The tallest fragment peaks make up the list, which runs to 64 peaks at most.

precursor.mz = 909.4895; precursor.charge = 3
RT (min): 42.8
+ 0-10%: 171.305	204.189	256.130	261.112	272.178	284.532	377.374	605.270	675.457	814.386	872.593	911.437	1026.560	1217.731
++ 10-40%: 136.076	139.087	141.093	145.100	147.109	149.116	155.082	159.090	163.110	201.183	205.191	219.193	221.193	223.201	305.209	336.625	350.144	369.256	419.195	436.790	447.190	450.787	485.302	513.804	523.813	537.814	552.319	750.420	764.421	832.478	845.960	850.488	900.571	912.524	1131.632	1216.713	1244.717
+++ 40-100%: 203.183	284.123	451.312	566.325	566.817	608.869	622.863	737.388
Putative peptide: (+304.21)-K(+304.21)YC(+71.04)GIPGEYWLGNDK(+304.21) (confidence 90%)
PTMs: an iTRAQ 8-plex tag on the N-terminus, an iTRAQ 8-plex tag on K1, propionamide on C3 and an iTRAQ 8-plex tag on K15; Theoretical neutral mass: 2725.4666 Da; Matched intensity: 39%; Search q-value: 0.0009; Source protein: Fibrinogen beta chain (FGB, A0A452ENA3); Stretches of unproven order: P6-E8, L11-D14
Labelled peaks:
* 136.076 = imm(Y)
* 159.090 = imm(W)
* 284.123 = int. PGE
* 305.209 = whole tag
* 369.256 = b1²⁺
* 450.787 = b2²⁺
* 451.312 = y1
* 537.814 = b3²⁺
* 566.325 = b4²⁺
* 622.863 = b5²⁺
* 764.421 = b8²⁺
* 832.478 = y5-H2O
* 845.960 = b9²⁺
* 850.488 = y5
* 872.593 = a2
* 900.571 = b2
* 1131.632 = b4
* 1244.717 = b5

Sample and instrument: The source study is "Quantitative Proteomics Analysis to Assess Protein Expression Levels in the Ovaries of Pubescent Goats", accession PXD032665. The sample under study is from Capra hircus. Recorded for this sample: strain: Anhui white goat; material: ovary; itraq mix: prepubertal and pubertal ovaries. The protease here was trypsin. The experiment used Q Exactive HF as its mass spectrometer.